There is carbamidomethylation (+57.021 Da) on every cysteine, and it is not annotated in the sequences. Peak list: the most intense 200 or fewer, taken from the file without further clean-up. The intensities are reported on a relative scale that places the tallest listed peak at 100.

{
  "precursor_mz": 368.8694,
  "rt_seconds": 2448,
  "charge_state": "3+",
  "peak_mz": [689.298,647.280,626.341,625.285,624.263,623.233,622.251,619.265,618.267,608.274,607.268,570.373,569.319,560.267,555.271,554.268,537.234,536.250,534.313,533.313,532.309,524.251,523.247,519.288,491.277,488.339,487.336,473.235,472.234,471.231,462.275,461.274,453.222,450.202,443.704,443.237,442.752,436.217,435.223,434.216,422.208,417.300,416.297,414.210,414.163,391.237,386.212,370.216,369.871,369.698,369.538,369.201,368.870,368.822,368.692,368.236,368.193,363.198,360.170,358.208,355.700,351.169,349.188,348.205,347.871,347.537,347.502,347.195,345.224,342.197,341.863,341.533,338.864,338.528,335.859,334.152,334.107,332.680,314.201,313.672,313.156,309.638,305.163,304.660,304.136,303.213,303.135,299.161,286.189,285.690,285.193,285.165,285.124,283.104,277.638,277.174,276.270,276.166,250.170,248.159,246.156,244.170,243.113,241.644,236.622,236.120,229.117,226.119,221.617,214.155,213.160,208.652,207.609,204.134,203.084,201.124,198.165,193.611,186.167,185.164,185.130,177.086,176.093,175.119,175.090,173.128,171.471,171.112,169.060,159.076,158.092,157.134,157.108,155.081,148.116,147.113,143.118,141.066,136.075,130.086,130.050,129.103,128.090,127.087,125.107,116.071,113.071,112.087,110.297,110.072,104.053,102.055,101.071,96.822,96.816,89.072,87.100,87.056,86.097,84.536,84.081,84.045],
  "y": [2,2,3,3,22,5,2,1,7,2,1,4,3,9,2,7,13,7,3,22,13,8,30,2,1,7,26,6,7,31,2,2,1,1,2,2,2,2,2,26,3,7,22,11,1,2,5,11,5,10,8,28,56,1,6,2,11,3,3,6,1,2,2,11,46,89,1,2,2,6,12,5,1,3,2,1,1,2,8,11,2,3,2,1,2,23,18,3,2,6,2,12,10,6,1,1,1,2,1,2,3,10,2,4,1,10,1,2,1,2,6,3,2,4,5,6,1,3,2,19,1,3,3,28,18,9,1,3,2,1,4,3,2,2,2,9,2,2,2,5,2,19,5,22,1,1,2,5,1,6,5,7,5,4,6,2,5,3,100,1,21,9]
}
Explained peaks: 175.119 y1, 303.213 y2, 416.297 y3, 208.652 y3^2+, 487.336 y4, 244.170 y4^2+, 285.165 b2, 414.210 b3, 207.609 b3^2+, 471.231 b4, 236.120 b4^2+, 618.267 b5, 309.638 b5^2+, 689.298 b6, 157.108 y1-H2O, 158.092 y1-NH3, 570.373 y5-CH4SO, 453.222 b4-H2O, 554.268 b5-CH4SO, 386.212 a3, 443.237 a4, 347.537 precursor-CH4SO^3+, 363.198 precursor-NH3^3+, 368.870 precursor^3+, 334.107 internal-EGM(+15.99), 84.045 immonium E-H2O, 84.081 immonium K-NH3, 86.097 immonium L/I, 101.071 immonium Q, 102.055 immonium E, 104.053 immonium M, 112.087 immonium R-NH3, 87.100 immonium L/I M+1, 236.622 b4^2+ M+1, 347.871 precursor-CH4SO^3+ M+1, 348.205 precursor-CH4SO^3+ M+2, 369.201 precursor^3+ M+1, 369.538 precursor^3+ M+2, 369.871 precursor^3+ M+3, 417.300 y3 M+1, 472.234 b4 M+1, 488.339 y4 M+1, 555.271 b5-CH4SO M+1, 619.265 b5 M+1
Proposed peptide: RQEGM(+15.99)ALKR
ID confidence: very strong
PTMs: oxidation on M5 | Formula: C44H81N17O14S | Monoisotopic mass: 1103.5870 Da | Observed mass: 1103.586 Da
Probable second peptide in the scan: LSDAM(+15.99)GK, charge 2, m/z 369.18; its peaks: 147.113 y1, 201.124 b2, 204.134 y2, 351.169 y3, 422.208 y4, 537.234 y5, 624.263 y6

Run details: Sample conditions: organism: Synechococcus; treatment: uninfected. Protein cleavage by trypsin. Spectra were recorded on Q Exactive using HCD fragmentation.